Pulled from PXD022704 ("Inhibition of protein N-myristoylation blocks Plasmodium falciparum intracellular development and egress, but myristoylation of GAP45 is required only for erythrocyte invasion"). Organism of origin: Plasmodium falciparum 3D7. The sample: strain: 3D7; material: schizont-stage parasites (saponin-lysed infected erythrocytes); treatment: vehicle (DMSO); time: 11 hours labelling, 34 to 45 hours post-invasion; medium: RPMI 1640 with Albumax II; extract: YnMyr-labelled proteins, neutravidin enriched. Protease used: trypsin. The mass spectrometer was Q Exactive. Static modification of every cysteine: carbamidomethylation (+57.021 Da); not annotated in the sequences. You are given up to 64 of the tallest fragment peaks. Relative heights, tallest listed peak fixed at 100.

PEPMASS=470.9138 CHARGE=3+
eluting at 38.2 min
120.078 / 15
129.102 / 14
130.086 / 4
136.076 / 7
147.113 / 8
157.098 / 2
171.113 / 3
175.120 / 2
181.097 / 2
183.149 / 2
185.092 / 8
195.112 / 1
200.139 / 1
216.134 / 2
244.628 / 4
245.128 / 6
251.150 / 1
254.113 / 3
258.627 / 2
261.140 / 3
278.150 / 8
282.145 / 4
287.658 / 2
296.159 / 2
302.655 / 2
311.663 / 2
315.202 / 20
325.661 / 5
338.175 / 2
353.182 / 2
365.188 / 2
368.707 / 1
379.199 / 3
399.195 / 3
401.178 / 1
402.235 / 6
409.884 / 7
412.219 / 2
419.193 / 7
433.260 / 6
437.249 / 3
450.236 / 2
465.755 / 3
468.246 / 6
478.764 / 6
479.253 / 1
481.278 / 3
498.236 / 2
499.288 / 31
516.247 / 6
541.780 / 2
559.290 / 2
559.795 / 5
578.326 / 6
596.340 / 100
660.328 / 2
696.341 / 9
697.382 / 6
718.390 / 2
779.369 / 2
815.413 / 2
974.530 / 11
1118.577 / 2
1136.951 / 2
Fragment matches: 129.102 is y1-H2O, 130.086 is y1-NH3, 147.113 is y1, 157.098 is int(PS-CO), 185.092 is int(PS), 195.112 is int(PP), 200.139 is y2-H2O, 245.128 is b2, 278.150 is int(PPT-H2O), 282.145 is int(SPP), 296.159 is int(PPT), 315.202 is y3, 353.182 is int(PSPA), 379.199 is int(PPSP), 401.178 is b4-H2O, 402.235 is y4, 419.193 is b4, 450.236 is int(PPSPA), 481.278 is y5-H2O, 498.236 is b5-H2O, 499.288 is y5, 516.247 is b5, 578.326 is y6-H2O, 596.340 is y6, 696.341 is b7-H2O, 697.382 is y7, 974.530 is y10-H2O
Potential peptides:
1) FPSSPPTTPPSPAK: almost certain
Elemental formula: C65H99N15O20
Calculated monoisotopic mass: 1409.7191 Da
Precursor mass error: +0.3 ppm
Matched intensity: 69%
Observed mass: 1409.720 Da